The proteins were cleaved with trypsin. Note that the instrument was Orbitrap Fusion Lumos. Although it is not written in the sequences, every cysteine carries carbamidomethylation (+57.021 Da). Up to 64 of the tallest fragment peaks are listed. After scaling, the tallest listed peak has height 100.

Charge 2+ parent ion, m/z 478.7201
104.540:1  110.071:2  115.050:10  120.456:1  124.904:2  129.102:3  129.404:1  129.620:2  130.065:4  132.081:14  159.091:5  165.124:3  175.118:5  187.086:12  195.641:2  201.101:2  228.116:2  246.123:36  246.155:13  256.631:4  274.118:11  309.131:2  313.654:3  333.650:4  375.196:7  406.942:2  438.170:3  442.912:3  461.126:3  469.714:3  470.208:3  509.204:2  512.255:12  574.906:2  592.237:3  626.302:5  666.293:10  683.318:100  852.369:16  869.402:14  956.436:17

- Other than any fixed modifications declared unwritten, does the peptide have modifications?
  No, nothing to report.

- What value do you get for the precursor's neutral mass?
  955.426 Da, found by subtracting 1.00728 from the m/z and multiplying the difference by 2.

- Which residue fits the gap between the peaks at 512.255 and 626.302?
  The gap equals 114.047 and corresponds to asparagine (N), which has a residue mass of 114.043.

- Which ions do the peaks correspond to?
  175.118 [y1], 246.155 [y2], 375.196 [y3], 512.255 [y4], 256.631 [y4 2+], 626.302 [y5], 313.654 [y5 2+], 683.318 [y6], 869.402 [y7], 274.118 [b2], 666.293 [y6-NH3], 333.650 [y6-NH3 2+], 852.369 [y7-NH3], 246.123 [a2], 469.714 [prec-H2O 2+], 470.208 [prec-NH3 2+], 956.436 [prec], 309.131 [internal GNH], 438.170 [internal GNHE], 110.071 [H immonium], 159.091 [W immonium]

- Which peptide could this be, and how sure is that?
  SWGNHEAR - 99%

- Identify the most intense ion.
  mz=683.318; ion=y6; description=the last 6 residues (GNHEAR), charge 1+

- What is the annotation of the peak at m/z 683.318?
  The peak at m/z 683.318 is y6: the last 6 residues (GNHEAR), charge 1+.

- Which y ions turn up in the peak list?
  y1, y2, y3, y4, y5, y6 and y7.

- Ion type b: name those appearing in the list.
  b2.